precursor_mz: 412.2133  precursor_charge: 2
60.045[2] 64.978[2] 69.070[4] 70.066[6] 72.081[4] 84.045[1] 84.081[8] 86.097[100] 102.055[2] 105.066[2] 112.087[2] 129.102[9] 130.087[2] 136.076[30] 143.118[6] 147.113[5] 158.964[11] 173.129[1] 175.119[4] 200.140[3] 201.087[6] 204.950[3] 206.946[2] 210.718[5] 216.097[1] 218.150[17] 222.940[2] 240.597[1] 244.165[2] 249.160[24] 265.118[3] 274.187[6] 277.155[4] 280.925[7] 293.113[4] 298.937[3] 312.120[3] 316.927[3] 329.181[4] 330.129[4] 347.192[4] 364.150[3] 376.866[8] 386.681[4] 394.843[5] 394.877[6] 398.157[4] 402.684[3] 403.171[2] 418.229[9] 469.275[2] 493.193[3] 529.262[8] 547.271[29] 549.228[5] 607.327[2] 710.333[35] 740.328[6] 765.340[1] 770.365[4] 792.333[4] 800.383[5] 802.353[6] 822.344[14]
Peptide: IYEAEAK (99%)
Modifications: none
Monoisotopic mass: 822.4123 Da
Error: -0.3 ppm
Share of listed intensity explained: 67%
Backbone bonds with an ion: 6 of 6
Source protein: DNA-directed RNA polymerase subunit beta (rpoB, A0A060HG39)
Protein positions: 720-726
Species: Nitrososphaera viennensis
Peak annotations:
  84.045 immonium E-H2O
  84.081 immonium K-NH3
  86.097 immonium L/I
  102.055 immonium E
  129.102 y1-H2O
  130.087 y1-NH3
  136.076 immonium Y
  147.113 y1
  200.140 y2-H2O
  201.087 int. EA
  218.150 y2
  249.160 a2
  265.118 int. YE-CO
  277.155 b2
  293.113 int. YE
  312.120 int. EAE-H2O
  329.181 y3-H2O
  330.129 int. EAE
  347.192 y3
  364.150 int. YEA
  418.229 y4
  493.193 int. YEAE
  529.262 y5-H2O
  547.271 y5
  710.333 y6

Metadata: The sample under study is from Nitrososphaera viennensis EN76. Membrane fractions were isolated by ultracentrifugation, solubilised with DDM and separated by 3-12% BN-PAGE or 15% SDS-Tricine-PAGE. Gel bands were reduced, alkylated and digested with trypsin, chymotrypsin or GluC, then desalted on C18 StageTips. Analysis by nanoLC-MS/MS on a Q Exactive HF-X with HCD. Recorded for this sample: strain: EN76; material: membrane fraction; medium: freshwater medium with ammonium chloride and pyruvate; setting: continuous bioreactor culture; extract: n-dodecyl-beta-D-maltoside solubilised membrane proteins, gel bands. Proteolysis: trypsin. Multiply charged fragments may be listed at their singly charged m/z, since the data were charge-deconvoluted.